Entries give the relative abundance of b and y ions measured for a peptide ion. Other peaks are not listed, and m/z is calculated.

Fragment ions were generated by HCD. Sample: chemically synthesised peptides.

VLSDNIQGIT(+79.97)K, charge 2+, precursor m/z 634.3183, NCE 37
1. 147.113 490 [y1]
2. 213.160 999 [b2]
3. 328.127 200 [y2]
4. 498.232 350 [y4]
5. 739.375 170 [y6]
6. 1055.477 629 [y9]

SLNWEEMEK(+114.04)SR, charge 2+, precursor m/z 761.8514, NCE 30
1. 175.119 120 [y1]
2. 201.123 230 [b2]
3. 262.151 120 [y2]
4. 315.166 290 [b3]
5. 504.289 120 [y3]
6. 604.772 130 [y8++]
7. 633.331 200 [y4]
8. 661.793 190 [y9++]
9. 764.372 360 [y5]
10. 893.415 649 [y6]
11. 1022.457 999 [y7]
12. 1208.536 470 [y8]
13. 1322.579 180 [y9]

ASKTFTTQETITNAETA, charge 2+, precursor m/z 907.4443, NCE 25
1. 191.103 919 [y2]
2. 287.171 120 [b3]
3. 320.145 200 [y3]
4. 388.219 160 [b4]
5. 505.225 220 [y5]
6. 535.287 270 [b5]
7. 606.273 569 [y6]
8. 636.335 370 [b6]
9. 655.335 160 [b12++]
10. 712.357 300 [b13++]
11. 719.357 240 [y7]
12. 737.383 330 [b7]
13. 747.875 989 [b14++]
14. 812.397 999 [b15++]
15. 862.921 799 [b16++]
16. 865.441 280 [b8]
17. 994.484 470 [b9]
18. 1077.506 290 [y10]
19. 1095.532 460 [b10]
20. 1208.616 929 [b11]
21. 1309.663 549 [b12]
22. 1423.706 210 [b13]
23. 1494.743 220 [b14]